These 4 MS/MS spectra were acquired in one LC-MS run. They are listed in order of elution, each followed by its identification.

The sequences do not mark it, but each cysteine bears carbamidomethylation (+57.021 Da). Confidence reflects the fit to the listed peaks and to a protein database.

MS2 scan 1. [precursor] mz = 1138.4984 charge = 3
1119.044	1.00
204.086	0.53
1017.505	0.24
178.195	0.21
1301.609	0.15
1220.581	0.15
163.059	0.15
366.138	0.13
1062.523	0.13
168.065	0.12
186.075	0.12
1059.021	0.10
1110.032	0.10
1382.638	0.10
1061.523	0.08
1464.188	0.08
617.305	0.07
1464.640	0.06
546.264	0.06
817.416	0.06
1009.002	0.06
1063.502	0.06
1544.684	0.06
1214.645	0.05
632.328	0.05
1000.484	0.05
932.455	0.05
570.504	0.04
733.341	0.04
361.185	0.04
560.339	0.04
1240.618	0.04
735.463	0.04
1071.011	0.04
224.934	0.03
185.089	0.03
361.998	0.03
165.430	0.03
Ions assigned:
y3 +GER: 361.185
y5 +GQ: 546.264
y6 +A: 617.305
y8 +TV: 817.416
y9 +D: 932.455
b12-17: 1301.609
HexNAc-2H2O: 168.065
HexNAc-H2O: 186.075
HexNAc: 204.086
HexHexNAc: 366.138
Y0^2: 1017.505
Y1^2: 1119.044
Y2^2: 1220.581
Y4^2: 1382.638
Peptide: ISSLQTTEKN(HexNAc2Hex6)DTVAGQGER isolated at M+1
Chance of being right: 90%
Modified residues: an N-glycan of composition HexNAc2Hex6 on N10 | Molecular formula: C134H226N28O74 | Theoretical neutral mass: 3411.4782 Da | Bonds covered: 5 of 18

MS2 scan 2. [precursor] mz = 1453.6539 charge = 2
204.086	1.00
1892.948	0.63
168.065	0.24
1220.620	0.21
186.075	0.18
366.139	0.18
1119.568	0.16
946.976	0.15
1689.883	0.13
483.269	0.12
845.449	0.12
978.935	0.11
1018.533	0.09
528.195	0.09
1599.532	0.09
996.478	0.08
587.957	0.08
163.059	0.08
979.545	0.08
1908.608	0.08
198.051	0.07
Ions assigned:
y4: 483.269
y9: 1018.533
y10 +T: 1119.568
y11 +T: 1220.620
HexNAc-2H2O: 168.065
HexNAc-H2O: 186.075
HexNAc: 204.086
HexHexNAc: 366.139
Hex2HexNAc: 528.195
Y0^2: 845.449
Y1^2: 946.976
Y0: 1689.883
Y1: 1892.948
Peptide: LEN(HexNAc2Hex5)ITTGTYTIHAQK
Chance of being right: 90%
Modified residues: an N-glycan of composition HexNAc2Hex5 on N3 | Molecular formula: C120H196N22O60 | Theoretical neutral mass: 2905.2962 Da | Bonds covered: 4 of 14

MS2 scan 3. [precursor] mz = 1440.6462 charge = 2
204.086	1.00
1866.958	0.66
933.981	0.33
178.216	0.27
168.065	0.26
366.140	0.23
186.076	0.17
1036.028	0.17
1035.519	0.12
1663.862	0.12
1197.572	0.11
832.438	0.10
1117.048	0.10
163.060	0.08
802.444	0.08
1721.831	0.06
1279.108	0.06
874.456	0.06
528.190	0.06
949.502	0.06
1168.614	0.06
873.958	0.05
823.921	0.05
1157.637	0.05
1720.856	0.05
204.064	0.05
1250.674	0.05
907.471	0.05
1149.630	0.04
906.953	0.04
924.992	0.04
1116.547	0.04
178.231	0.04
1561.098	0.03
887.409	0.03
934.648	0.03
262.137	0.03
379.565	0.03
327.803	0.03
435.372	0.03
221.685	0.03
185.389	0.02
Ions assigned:
y2 +DK: 262.137
y7: 802.444
y8 +F: 949.502
y10 +SI: 1149.630
y11 +T: 1250.674
HexNAc-2H2O: 168.065
HexNAc-H2O: 186.076
HexNAc: 204.086
HexHexNAc: 366.140
Hex2HexNAc: 528.190
Y0^2: 832.438
Y1^2: 933.981
Y2^2: 1035.519
Y3^2: 1116.547
Y4^2: 1197.572
Y0: 1663.862
Y1: 1866.958
Y2^2 iso1: 1036.028
Y3^2 iso1: 1117.048
Peptide: GELN(HexNAc2Hex5)TSIFSSRPIDK
Chance of being right: 90%
Modified residues: an N-glycan of composition HexNAc2Hex5 on N4 | Molecular formula: C118H194N22O60 | Theoretical neutral mass: 2879.2806 Da | Bonds covered: 5 of 14

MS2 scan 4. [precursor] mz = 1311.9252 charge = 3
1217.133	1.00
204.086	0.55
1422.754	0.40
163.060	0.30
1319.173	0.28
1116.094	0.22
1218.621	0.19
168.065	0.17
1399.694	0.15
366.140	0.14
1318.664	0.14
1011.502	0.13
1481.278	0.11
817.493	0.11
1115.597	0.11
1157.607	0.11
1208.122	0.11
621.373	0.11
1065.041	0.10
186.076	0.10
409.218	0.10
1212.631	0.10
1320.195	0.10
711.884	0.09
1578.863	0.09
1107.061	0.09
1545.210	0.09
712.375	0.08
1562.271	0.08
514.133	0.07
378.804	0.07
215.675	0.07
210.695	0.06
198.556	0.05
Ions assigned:
y3 +FSR: 409.218
y5 +LV: 621.373
y10: 1212.631
y12 +PL: 1422.754
y12^2: 711.884
y14 +GV: 1578.863
HexNAc-2H2O: 168.065
HexNAc-H2O: 186.076
HexNAc: 204.086
HexHexNAc: 366.140
Y0^2: 1115.597
Y1^2: 1217.133
Y2^2: 1318.664
Y3^2: 1399.694
Y0^2 iso1: 1116.094
Y2^2 iso1: 1319.173
Peptide: LN(HexNAc2Hex8)VSHTGVPLGEEYILVFSR isolated at M+1
Chance of being right: 90%
Modified residues: an N-glycan of composition HexNAc2Hex8 on N2 | Molecular formula: C166H266N28O80 | Theoretical neutral mass: 3931.7607 Da | Bonds covered: 5 of 19

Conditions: In terms of species, the sample is from Homo sapiens. Experimental condition: material: retinal pigment epithelium, organelle-enriched fraction; clinical group: no AMD (Minnesota Grading System stage 1). Digestion enzyme: trypsin. Mass spectrometer: Orbitrap Fusion Lumos.